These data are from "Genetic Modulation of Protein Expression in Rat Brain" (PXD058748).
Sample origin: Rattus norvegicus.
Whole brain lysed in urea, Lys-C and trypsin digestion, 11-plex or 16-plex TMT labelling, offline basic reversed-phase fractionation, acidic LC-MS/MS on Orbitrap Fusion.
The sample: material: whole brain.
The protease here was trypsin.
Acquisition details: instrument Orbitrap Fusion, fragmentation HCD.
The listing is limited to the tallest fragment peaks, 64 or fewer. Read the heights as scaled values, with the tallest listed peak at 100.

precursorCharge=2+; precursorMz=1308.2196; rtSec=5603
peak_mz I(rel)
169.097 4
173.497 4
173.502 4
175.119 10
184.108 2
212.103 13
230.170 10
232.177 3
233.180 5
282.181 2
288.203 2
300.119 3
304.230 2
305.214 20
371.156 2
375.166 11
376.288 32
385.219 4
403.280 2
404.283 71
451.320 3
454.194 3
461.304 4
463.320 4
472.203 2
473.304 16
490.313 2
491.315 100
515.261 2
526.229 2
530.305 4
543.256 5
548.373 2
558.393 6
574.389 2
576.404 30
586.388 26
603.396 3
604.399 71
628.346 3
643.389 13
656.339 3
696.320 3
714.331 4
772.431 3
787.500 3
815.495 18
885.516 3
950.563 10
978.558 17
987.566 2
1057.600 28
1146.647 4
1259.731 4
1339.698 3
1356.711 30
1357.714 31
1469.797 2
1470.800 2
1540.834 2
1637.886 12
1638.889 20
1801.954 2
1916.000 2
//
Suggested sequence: [TMTpro]-VSLPNYPAIPSDATLEIQNLR
Match probability: 0.99
Chemical formula: C111[13C]7H192N28[15N]2O36
Precursor error: -1.7 ppm
Cleavages seen: 15 of 20
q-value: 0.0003
Precursor neutral mass: 2614.425 Da
Peaks accounted for:
y1	175.12
y2	288.20
y4	530.31
y5	643.39
y6	772.43
y7	885.52
y9	1057.60
y12	1356.71
y13	1469.80
y14	1540.83
y15	1637.89
b1	404.28
b2	491.32
b3	604.40
b5	815.50
b6	978.56
b8	1146.65
b9	1259.73
y3-NH3	385.22
b2-H2O	473.30
b3-H2O	586.39
a1	376.29
a2	463.32
a3	576.40
a5	787.50
a6	950.56
internal-PA	169.10
internal-PN-CO	184.11
internal-PN	212.10
internal-PAI	282.18
internal-PSD	300.12
internal-PSDA	371.16
internal-PNY	375.17
internal-PSDAT	472.20
internal-PNYPA	543.26
internal-PNYPAI	656.34
intact tag	305.21
y12 isotope	1357.71
y13 isotope	1470.80
y15 isotope	1638.89